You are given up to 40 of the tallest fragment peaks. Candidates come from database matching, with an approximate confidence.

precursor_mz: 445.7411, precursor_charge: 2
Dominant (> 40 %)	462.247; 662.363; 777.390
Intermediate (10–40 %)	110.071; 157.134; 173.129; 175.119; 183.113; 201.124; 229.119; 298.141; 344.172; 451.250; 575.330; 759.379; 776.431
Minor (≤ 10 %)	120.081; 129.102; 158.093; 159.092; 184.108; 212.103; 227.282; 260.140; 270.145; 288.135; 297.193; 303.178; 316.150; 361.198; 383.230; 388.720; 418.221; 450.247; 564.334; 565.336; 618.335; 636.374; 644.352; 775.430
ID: LDSITWR [0.99]
PTMs: none; Mass error: +2.1 ppm; Bond coverage: 6 of 6; Order not shown by the fragments: none
Peak assignments:
y1-NH3: 158.093
immonium W: 159.092
y1: 175.119
a2: 201.124
b2: 229.119
internal TW-CO: 260.140
internal TW: 288.135
b3-H2O: 298.141
b3: 316.150
y2-NH3: 344.172
y2: 361.198
y3: 462.247
y4: 575.330
y5-H2O: 644.352
y5: 662.363
y6-H2O: 759.379
y6: 777.390

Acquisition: The peptides result from digestion with trypsin. For these spectra the fragmentation method was HCD.